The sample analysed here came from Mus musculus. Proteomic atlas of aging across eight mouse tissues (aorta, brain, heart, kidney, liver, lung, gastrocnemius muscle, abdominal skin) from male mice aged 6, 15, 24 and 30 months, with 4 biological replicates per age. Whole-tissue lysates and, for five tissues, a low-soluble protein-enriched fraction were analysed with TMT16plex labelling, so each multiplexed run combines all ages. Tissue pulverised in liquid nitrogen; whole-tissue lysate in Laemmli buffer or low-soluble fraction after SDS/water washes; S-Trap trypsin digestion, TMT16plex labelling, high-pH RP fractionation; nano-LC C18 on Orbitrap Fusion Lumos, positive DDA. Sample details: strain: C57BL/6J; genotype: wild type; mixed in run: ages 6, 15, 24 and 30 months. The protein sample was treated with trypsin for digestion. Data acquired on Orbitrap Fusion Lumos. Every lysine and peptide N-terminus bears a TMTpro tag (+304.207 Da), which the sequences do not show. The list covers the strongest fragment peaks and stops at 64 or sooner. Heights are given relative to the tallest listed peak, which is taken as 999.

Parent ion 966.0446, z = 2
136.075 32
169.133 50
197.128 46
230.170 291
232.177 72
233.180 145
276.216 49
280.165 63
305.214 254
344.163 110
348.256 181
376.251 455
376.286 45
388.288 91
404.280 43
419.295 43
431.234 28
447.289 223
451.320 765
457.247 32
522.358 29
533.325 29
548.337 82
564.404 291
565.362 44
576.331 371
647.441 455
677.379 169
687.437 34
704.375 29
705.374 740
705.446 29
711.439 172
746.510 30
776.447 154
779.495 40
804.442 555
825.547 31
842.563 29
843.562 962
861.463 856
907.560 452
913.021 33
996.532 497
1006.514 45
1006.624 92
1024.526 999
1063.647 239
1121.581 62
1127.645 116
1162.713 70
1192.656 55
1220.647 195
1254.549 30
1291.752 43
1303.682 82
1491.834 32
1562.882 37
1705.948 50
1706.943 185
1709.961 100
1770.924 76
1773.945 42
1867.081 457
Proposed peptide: AAEEVGYPVM[Oxidation]IK (prob. 0.99)
Mods: oxidation on M10
Bonds covered: 11 of 11
From protein: Acetyl-CoA carboxylase 1 (Acaca, Q5SWU9)
Residues: 299-310
Interpreted peaks: y1 (451.320), y2 (564.404), y3 (711.439), y5 (907.560), y7 (1127.645), b1 (376.251), b2 (447.289), b3 (576.331), b4 (705.374), b5 (804.442), b6 (861.463), b7 (1024.526), b8 (1121.581), b9 (1220.647), y3-64 (647.441), y4-64 (746.510), y5-64 (843.562), y6-64 (1006.624), y7-64 (1063.647), y8-64 (1162.713), y9-64 (1291.752), y11-64 (1491.834), b7-18 (1006.514), b10-64 (1303.682), a1 (348.256), a2 (419.295), a3 (548.337), a4 (677.379), a5 (776.447), a7 (996.532), a9 (1192.656), internal PV-28 (169.133), internal PV (197.128), internal PVM[Oxidation] (344.163), internal PVM[Oxidation]I (457.247), immonium Y (136.075), cleaved tag (305.214)